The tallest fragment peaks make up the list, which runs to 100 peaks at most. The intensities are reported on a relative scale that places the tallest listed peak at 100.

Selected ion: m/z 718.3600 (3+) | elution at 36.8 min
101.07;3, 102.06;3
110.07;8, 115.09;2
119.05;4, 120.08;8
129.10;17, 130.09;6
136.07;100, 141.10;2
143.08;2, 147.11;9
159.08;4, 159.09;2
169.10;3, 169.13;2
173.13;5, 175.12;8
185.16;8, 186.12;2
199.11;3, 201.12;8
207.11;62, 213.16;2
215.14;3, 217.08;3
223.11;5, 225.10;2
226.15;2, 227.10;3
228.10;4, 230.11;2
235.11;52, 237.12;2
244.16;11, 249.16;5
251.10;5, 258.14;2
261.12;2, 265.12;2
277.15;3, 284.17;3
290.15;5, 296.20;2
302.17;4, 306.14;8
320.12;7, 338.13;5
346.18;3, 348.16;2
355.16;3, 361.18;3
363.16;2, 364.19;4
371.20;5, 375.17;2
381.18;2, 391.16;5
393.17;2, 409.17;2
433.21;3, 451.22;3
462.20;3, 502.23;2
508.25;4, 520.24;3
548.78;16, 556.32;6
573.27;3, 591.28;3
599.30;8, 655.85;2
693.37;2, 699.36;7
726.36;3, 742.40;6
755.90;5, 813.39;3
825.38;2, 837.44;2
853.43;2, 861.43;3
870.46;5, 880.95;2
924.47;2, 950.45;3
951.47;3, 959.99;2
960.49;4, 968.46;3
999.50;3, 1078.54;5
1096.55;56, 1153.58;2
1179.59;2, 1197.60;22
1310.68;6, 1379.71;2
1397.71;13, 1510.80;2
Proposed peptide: YAASSYLSLTPEQWK[Carbamidomethyl]SHK
How sure: 0.90
Formula: C98H145N25O30
Share of listed intensity explained: 83%
Cleavages seen: 16 of 17
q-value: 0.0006
Protein match: Immunoglobulin lambda constant 3 (IGLC3, P0DOY3)
Stretches of unproven order: Y1-A2
Peak assignments: y1 +K = 147.11, y2 +H = 284.17, y3 +S = 371.20, y4 +K[Carbamidomethyl] = 556.32, y5 +W = 742.40, y6 +Q = 870.46, y7 +E = 999.50, y8 +P = 1096.55, y8++ = 548.78, y9 +T = 1197.60, y9++ = 599.30, y10 +L = 1310.68, y10++ = 655.85, y11 +S = 1397.71, y11++ = 699.36, y12 +L = 1510.80, y12++ = 755.90, y13++ +Y = 837.44, y14++ +S = 880.95, y15++ +S = 924.47, y16++ +A = 959.99, b2 +YA = 235.11, b3 +A = 306.14, b4 +S = 393.17, y1-H2O = 129.10, y1-NH3 = 130.09, y6-NH3 = 853.43, y8-H2O = 1078.54, y9-H2O = 1179.59, y11-H2O = 1379.71, y16-NH3++ = 951.47, b4-H2O = 375.17, b5-H2O = 462.20, b8-H2O = 825.38, a2 = 207.11, AA-CO internal = 115.09, AA internal = 143.08, AS internal = 159.08, LS-CO internal = 173.13, TP internal = 199.11, LS internal = 201.12, LT internal = 215.14, SY-CO internal = 223.11, SH internal = 225.10, PE internal = 227.10, AAS internal = 230.11, YL-CO internal = 249.16, SY internal = 251.10, YL internal = 277.15, SLT internal = 302.17, SSY-H2O internal = 320.12, SSY internal = 338.13, SYL-H2O internal = 346.18, PEQ internal = 355.16, SYL internal = 364.19, ASSY internal = 409.17, SSYL internal = 451.22, PEQWK[Carbamidomethyl] internal = 726.36, PEQWK[Carbamidomethyl]S internal = 813.39, imm(Q) = 101.07, imm(E) = 102.06, imm(H) = 110.07, imm(Y) = 136.07, imm(W) = 159.09, y16++ 13C = 960.49

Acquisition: The study's record names Homo sapiens and Mycobacterium tuberculosis H37Rv. Recorded for this sample: material: exhaled breath condensate; extract: total protein, trypsin digest. Proteins were subjected to digestion with trypsin. The instrument used was Q Exactive HF-X.